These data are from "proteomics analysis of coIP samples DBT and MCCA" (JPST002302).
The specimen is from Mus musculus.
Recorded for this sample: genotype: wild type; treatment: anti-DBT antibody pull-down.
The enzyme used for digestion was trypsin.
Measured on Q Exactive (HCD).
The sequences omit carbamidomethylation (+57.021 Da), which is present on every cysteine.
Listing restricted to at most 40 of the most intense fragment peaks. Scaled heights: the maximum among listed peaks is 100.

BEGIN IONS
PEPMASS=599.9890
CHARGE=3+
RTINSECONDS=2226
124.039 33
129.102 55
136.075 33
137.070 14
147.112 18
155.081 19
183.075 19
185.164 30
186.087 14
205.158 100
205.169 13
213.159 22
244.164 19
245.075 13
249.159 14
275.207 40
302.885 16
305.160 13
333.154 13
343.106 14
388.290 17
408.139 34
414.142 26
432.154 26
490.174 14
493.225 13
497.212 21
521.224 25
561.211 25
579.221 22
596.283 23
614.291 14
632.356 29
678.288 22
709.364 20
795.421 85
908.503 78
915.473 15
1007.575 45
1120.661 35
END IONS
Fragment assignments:
- 147.11: y1+
- 275.21: y2+
- 388.29: y3+
- 632.36: y5+
- 795.42: y6+
- 908.50: y7+
- 1007.58: y8+
- 1120.66: y9+
- 432.15: b5+
- 579.22: b6+
- 678.29: b7+
- 129.10: y1-H2O+
- 183.08: b2-CH4SO+
- 343.11: b4-H2O+
- 414.14: b5-H2O+
- 561.21: b6-H2O+
- 614.29: b7-CH4SO+
- 185.16: int VL-CO
- 186.09: int GGA
- 213.16: int VL
- 245.08: int DE
- 333.15: int GGAF
- 408.14: int YDE
- 521.22: int LYDE
- 136.08: Y immonium
Peptide matches:
1. (ac)-GM(ox)GGAFVLVLYDEIKK (confidence 85%)
2. something unlisted (confidence 15%)
PTMs: acetylation on the N-terminus and oxidation on M2; Calculated monoisotopic mass: 1796.9383 Da; Cleavages seen: 10 of 15; Order not fixed by the main ion series: G1-A5, D12-E13